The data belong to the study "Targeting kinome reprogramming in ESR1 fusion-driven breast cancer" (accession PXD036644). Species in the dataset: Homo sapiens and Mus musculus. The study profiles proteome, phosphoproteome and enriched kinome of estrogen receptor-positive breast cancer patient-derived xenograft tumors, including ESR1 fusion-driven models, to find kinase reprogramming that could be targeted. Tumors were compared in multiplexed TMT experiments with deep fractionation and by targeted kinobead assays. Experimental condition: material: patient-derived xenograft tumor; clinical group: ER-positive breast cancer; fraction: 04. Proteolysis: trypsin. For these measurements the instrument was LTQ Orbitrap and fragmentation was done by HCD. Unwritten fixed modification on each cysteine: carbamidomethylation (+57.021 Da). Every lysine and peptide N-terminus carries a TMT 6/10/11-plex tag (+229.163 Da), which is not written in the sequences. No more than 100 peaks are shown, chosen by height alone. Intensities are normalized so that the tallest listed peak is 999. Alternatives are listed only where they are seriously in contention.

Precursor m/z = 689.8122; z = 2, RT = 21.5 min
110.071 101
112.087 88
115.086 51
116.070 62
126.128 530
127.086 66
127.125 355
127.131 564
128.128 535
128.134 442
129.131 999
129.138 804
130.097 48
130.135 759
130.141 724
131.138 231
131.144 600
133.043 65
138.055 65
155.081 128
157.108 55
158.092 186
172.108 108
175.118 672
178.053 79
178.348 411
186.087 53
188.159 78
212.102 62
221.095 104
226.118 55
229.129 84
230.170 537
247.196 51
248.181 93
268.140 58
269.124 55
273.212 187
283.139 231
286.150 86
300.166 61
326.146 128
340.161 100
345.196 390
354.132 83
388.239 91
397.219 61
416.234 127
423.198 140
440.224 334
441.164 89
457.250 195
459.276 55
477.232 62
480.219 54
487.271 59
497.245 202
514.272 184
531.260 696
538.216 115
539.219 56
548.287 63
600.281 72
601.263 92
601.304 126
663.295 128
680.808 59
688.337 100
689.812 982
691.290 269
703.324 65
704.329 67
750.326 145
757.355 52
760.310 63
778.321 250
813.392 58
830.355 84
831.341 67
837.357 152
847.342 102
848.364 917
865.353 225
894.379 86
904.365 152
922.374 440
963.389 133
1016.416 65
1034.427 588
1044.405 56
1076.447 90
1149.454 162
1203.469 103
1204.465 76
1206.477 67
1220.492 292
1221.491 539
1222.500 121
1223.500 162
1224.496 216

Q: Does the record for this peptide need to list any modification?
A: Yes, it has deamidation on N1.

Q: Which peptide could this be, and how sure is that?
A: N(deam)ADCSSGPGQR [99%]

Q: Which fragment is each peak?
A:
129.131,reporter
689.812,parent++
848.364,y8
129.138,reporter
130.135,reporter
130.141,reporter
531.260,b3
175.118,y1
131.144,reporter
1034.427,y10
127.131,reporter
230.170,whole tag
128.128,reporter
126.128,reporter
128.134,reporter
922.374,b7
345.196,b1
127.125,reporter
440.224,y4-NH3
778.321,b5
131.138,reporter
283.139,int(PGQ)
865.353,b6
497.245,y5-NH3
457.250,y4
158.092,y1-NH3
514.272,y5
837.357,a6
904.365,b7-H2O
750.326,a5
963.389,y9
155.081,int(GP)
416.234,b2
601.304,y6
847.342,b6-H2O
340.161,int(GPGQ)
388.239,a2
1076.447,b9
112.087,imm(R-NH3)
894.379,a7
286.150,y2-NH3
830.355,y8-H2O
831.341,y8-NH3
127.086,int(GP-CO)
1016.416,y10-H2O
133.043,imm(C(cam))
760.310,b5-H2O
212.102,int(GPG)
680.808,parent-H2O++
157.108,y1-H2O
186.087,int(GQ)

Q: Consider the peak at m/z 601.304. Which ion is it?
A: The ion at m/z 601.304 is y6, corresponding to the last 6 residues (SGPGQR), charge 1+.